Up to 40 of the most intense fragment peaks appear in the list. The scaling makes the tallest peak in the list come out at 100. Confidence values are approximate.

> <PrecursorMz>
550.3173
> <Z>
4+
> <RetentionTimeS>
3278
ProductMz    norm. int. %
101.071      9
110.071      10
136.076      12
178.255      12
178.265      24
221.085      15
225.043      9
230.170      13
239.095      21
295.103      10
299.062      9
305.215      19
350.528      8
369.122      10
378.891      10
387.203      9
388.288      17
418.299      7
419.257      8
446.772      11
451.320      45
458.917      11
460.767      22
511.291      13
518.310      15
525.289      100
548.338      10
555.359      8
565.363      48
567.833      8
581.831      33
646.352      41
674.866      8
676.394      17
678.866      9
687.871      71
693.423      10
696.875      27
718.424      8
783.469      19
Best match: (+304.21)-LHIDHEIETLQNK(+304.21) [99%]
Mods: a TMTpro tag on the N-terminus and a TMTpro tag on K13
Molecular formula: C85[13C]14H162N22[15N]4O29
Backbone bonds with an ion: 11 of 12
Protein match: Extracellular sulfatase Sulf-2 (Sulf2, Q8CFG0)
Residues: 634-646
Protein's organism: Mus musculus
Fragment matches: 101.071 imm. Q | 110.071 imm. H | 305.215 whole tag | 350.528 b6+++ | 418.299 b1 | 451.320 y1 | 460.767 b5++ | 525.289 b6++ | 548.338 y2-NH3 | 555.359 b2 | 565.363 y2 | 581.831 b7++ | 646.352 b8++ | 676.394 y3-NH3 | 687.871 b9-H2O++ | 693.423 y3 | 696.875 b9++ | 783.469 b4

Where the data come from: Source species: Mus musculus. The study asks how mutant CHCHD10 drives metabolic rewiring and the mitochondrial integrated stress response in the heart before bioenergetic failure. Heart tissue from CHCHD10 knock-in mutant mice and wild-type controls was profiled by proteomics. Experimental condition: material: heart. Digestion of the proteins employed trypsin. Note that the data were acquired on Orbitrap Fusion Lumos with HCD fragmentation.